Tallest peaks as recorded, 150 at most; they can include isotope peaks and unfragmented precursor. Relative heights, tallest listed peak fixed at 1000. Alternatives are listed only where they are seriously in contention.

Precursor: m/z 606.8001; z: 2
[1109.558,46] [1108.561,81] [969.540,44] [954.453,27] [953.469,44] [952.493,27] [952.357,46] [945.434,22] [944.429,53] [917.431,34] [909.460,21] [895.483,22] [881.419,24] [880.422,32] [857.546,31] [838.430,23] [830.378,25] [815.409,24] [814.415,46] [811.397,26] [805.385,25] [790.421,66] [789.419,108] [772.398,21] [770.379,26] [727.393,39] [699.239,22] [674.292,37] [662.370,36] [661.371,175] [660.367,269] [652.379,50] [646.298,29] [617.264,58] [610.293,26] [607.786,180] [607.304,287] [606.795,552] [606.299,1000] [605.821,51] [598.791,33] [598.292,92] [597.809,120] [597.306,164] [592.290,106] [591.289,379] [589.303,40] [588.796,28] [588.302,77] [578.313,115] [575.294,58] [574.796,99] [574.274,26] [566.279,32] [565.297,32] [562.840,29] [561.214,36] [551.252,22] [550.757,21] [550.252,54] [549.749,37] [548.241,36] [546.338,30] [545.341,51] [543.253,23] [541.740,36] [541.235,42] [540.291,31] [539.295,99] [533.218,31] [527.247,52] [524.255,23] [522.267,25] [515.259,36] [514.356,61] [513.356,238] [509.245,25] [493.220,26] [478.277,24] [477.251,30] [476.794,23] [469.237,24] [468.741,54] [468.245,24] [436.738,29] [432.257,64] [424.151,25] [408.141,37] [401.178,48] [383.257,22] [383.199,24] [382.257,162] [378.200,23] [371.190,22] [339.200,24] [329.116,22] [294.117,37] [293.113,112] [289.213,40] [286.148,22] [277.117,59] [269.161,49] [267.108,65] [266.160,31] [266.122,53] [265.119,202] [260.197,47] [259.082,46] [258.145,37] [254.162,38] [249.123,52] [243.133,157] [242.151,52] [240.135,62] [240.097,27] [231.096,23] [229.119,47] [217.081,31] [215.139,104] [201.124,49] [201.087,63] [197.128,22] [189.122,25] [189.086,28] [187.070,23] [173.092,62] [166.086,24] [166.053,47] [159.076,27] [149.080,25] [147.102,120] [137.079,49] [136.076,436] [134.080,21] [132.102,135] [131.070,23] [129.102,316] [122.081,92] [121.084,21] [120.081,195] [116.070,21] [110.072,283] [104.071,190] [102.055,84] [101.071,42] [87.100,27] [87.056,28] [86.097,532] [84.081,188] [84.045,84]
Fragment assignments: 84.05 is immonium E-H2O; 86.10 is immonium L/I; 87.06 is immonium N; 87.10 is immonium L/I 13C; 102.06 is immonium E; 110.07 is immonium H; 120.08 is immonium F; 121.08 is immonium F 13C; 132.10 is y1+; 249.12 is a2+; 269.16 is y2+; 277.12 is b2+; 383.20 is y3+; 424.15 is b3+; 436.74 is y8-CH4SO++; 468.74 is y8++; 522.27 is y5-NH3+; 524.26 is y9-H2O++; 533.22 is a4+; 539.30 is y5+; 561.21 is b4+; 574.80 is parent-CH4SO++; 575.29 is parent-CH4SO++ 13C; 598.29 is parent-NH3++; 598.79 is parent-NH3++ 13C; 606.80 is parent++; 646.30 is a5+; 652.38 is y6+; 674.29 is b5+; 772.40 is y7-NH3+; 830.38 is b7+; 944.43 is b8+; 945.43 is b8+ 13C
Call: FEM[Oxidation]HIGVNHL
Reliability: 90%
Modifications: oxidation on M3; Chemical formula: C54H81N15O15S; Theoretical neutral mass: 1211.5757 Da; Intensity explained: 26%; Bond coverage: 7 of 9; From protein: Retinol dehydrogenase 11 (RDH11, Q8TC12); Residues: 142-151

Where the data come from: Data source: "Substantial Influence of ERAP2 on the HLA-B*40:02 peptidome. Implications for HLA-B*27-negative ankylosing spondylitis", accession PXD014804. The sample analysed here came from Homo sapiens. Sample conditions: strain: HMy2.C1R transfected with HLA-B*40:02; material: B lymphoblastoid cells; extract: HLA class I-bound peptides (W6/32 immunoaffinity, acid elution). Protease: none. Instrument: Q Exactive, HCD.